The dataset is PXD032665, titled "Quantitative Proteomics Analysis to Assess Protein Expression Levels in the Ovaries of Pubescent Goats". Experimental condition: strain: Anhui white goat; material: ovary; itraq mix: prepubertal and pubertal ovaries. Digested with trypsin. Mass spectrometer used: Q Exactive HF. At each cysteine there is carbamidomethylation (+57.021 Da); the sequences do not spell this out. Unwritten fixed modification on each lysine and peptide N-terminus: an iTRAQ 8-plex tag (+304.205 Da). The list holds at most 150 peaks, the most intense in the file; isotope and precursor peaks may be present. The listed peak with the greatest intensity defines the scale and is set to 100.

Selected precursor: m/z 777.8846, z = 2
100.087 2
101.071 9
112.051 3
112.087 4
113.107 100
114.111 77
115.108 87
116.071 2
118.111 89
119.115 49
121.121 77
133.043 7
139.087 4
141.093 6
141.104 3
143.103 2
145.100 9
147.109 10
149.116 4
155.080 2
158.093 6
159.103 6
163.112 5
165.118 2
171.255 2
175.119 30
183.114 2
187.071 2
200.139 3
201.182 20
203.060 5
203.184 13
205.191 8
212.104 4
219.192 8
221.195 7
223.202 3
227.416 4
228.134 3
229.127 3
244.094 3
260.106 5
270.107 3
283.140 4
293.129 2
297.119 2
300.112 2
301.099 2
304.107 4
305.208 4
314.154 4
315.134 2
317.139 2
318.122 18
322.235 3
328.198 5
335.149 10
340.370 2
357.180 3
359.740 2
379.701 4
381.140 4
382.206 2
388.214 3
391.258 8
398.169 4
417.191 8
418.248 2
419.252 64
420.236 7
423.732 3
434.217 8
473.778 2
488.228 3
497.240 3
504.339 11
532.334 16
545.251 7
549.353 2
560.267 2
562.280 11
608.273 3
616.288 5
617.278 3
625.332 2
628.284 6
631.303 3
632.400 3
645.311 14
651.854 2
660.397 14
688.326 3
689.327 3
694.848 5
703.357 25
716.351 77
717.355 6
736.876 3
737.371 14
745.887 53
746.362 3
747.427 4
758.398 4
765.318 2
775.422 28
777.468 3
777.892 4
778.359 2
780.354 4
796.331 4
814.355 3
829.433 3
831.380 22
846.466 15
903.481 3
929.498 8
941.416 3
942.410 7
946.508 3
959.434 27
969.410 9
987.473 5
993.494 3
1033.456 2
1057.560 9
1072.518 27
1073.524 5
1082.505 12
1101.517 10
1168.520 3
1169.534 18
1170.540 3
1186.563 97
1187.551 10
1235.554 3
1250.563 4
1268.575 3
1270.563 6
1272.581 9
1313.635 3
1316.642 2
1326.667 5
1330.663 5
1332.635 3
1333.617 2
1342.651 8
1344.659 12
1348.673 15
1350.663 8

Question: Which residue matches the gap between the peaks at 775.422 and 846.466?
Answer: Observed 71.044, residue mass 71.037, matched to alanine (A).

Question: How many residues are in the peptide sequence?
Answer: Residue count: 10.

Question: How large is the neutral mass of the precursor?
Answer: Taking the proton mass 1.00728 off the m/z and then multiplying by 2 gives 1553.755 Da.

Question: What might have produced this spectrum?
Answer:
1. NLQDAM[Oxidation]QVCR (0.99)

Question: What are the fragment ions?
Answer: Imm-Q 101.071; Imm-R-NH3 112.087; reporter ion 113.107; reporter ion 114.111; reporter ion 115.108; reporter ion 118.111; reporter ion 119.115; reporter ion 121.121; Imm-C(cam) 133.043; y(1)-NH3 158.093; y(1) 175.119; y(2)-H2O 317.139; y(2)-NH3 318.122; y(2) 335.149; a(1) 391.258; y(3)-NH3 417.191; b(1) 419.252; y(3) 434.217; a(2) 504.339; b(2) 532.334; y(4)-NH3 545.251; y(4) 562.280; a(3) 632.400; y(5)-CH4SO 645.311; b(3) 660.397; y(6)-CH4SO 716.351; y(6)-CH4SO 13C 717.355; parent-CH4SO(2+) 745.887; a(4) 747.427; b(4)-NH3 758.398; b(4) 775.422; y(6) 780.354; b(5)-NH3 829.433; y(7)-CH4SO 831.380; b(5) 846.466; b(6)-CH4SO 929.498; y(8)-CH4SO 959.434; b(6) 993.494; b(7)-CH4SO 1057.560; y(9)-CH4SO 1072.518; y(9)-CH4SO 13C 1073.524

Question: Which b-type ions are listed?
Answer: b1, b2, b3, b4, b5 and b6.